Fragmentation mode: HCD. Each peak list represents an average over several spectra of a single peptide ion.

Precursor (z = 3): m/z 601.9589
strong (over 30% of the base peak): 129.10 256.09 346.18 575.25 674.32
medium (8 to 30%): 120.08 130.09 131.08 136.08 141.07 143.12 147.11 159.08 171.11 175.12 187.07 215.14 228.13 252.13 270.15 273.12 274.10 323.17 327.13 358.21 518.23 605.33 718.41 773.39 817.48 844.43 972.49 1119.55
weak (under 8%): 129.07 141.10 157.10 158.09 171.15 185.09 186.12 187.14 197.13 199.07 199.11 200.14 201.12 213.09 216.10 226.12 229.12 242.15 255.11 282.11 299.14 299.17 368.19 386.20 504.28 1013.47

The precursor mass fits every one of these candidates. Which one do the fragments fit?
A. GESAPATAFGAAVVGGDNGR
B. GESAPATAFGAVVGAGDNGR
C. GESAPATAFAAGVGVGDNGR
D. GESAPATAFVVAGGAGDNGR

A, that is, GESAPATAFGAAVVGGDNGR. Matched b and y ions per candidate: 11 for A, 8 for B, 9 for C and 7 for D.

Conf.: almost certain
What each peak is:
175.12  y_1
346.18  y_3
518.23  y_5
575.25  y_6
674.32  y_7
773.39  y_8
844.43  y_9
972.49  y_11
1119.55  y_12
187.07  b_2
274.10  b_3
158.09  y_1-NH3
256.09  b_3-H2O
327.13  b_4-H2O
1013.47  b_12-H2O
159.08  a_2
129.07  int. GA
129.10  int. VG-CO
143.12  int. AV-CO
157.10  int. VG
171.11  int. AV
242.15  int. AAV
252.13  int. PAT-H2O
270.15  int. PAT
299.17  int. GAAV
120.08  imm F